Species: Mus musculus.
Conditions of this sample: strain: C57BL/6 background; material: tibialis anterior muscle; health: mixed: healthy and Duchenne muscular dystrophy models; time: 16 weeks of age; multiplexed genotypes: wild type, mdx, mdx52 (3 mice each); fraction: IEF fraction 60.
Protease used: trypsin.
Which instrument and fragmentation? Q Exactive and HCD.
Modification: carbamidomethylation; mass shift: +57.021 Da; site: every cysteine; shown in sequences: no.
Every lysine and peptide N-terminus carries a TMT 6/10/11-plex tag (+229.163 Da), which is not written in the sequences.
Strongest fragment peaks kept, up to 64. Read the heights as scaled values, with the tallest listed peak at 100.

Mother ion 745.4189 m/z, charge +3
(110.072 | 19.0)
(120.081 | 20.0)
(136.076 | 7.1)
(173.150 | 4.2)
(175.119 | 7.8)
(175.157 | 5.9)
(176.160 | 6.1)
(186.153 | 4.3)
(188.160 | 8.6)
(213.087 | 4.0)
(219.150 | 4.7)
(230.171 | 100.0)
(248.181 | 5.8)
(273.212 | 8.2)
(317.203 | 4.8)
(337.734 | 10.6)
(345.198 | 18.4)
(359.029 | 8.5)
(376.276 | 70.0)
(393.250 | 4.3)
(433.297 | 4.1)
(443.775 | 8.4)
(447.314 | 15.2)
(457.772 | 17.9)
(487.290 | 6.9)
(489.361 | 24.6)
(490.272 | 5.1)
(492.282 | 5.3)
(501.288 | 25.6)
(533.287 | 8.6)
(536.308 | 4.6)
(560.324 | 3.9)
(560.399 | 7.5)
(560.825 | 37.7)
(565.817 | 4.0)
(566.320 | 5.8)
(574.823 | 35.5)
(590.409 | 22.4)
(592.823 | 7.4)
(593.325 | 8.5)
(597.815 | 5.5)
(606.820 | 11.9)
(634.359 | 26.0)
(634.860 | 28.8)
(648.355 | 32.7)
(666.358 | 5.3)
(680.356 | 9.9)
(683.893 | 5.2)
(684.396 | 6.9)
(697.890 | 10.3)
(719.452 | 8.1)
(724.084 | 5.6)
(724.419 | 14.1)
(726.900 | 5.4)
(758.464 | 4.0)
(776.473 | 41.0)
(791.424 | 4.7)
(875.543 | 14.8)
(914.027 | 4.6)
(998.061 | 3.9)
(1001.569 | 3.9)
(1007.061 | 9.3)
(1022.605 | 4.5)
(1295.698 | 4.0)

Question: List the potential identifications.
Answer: DKM[Oxidation]ESFFVGETLK (99%)

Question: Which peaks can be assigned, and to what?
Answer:
120.081,immonium F
230.171,cleaved tag
317.203,a1
345.198,b1
376.276,y1
489.361,y2
533.287,b5^2
590.409,y3
597.815,b6-18^2
606.820,b6^2
680.356,b7^2
719.452,y4
724.084,precursor-64^3
724.419,precursor-64^3 iso1
758.464,y5-18
776.473,y5
875.543,y6
1001.569,b5-64
1022.605,y7
1295.698,b7-64

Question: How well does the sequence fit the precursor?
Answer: Referenced to the computed m/z of 745.4164, the error is +3.4 ppm.

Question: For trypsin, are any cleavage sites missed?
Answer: 1 found, after K2.

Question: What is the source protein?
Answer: Endoplasmic reticulum mannosyl-oligosaccharide 1,2-alpha-mannosidase (Man1b1, A2AJ15), residues 613 to 625.

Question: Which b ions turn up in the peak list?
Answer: b1, b5, b6 and b7.